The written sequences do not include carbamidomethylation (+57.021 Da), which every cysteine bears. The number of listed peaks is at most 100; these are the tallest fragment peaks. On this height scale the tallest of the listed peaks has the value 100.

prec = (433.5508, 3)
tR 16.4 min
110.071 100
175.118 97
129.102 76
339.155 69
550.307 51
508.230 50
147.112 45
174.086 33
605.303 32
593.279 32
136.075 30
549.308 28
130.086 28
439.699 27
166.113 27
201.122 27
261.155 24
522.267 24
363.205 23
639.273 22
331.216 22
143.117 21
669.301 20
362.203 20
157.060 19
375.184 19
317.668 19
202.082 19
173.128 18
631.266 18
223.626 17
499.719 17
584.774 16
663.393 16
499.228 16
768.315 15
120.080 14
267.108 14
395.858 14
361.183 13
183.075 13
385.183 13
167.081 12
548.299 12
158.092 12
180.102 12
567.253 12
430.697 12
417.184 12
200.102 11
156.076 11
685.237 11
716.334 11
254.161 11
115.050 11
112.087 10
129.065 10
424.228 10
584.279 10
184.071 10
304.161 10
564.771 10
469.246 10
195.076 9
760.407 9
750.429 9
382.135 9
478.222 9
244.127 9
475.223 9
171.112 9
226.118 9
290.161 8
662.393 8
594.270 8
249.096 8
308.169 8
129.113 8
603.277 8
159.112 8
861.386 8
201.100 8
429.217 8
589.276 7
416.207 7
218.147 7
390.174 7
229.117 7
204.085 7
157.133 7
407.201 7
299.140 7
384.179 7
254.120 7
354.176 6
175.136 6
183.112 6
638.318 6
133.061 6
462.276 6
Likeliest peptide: LGIHEDSTN[Deamidated]RR
Confidence in the match: firm
Mods: deamidation on N9 | Mass error: -5.3 ppm | Matched intensity: 38% | Bonds covered: 9 of 10 | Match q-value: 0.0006 | Source protein: Heat shock protein HSP 90-beta (HSP90AB1, P08238) | Species: Homo sapiens | Measured neutral mass: 1297.631 Da | Residues the ladder does not order: S7-T8
Peak identities:
  175.118 y1
  331.216 y2
  166.113 y2++
  223.626 y3++
  317.668 y5++
  375.184 y6++
  439.699 y7++
  508.230 y8++
  339.155 y8+++
  564.771 y9++
  593.279 y10++
  395.858 y10+++
  171.112 b2
  158.092 y1-NH3
  429.217 y3-NH3
  430.697 y7-H2O++
  499.228 y8-H2O++
  499.719 y8-NH3++
  584.279 y10-H2O++
  584.774 y10-NH3++
  143.117 a2
  308.169 int. GIH
  382.135 int. HED
  110.071 imm. H
  112.087 imm. R-NH3
  129.113 imm. R

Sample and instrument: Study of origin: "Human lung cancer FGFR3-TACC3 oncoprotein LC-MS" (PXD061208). Sample: Homo sapiens. Sample details: strain: A549; material: cell lysate immunoprecipitate; genotype: FGFR3 overexpression; extract: anti-FLAG immunoprecipitation. For digestion, trypsin was used. The fragmentation method was HCD, and the measurements were made on Orbitrap Exploris 480.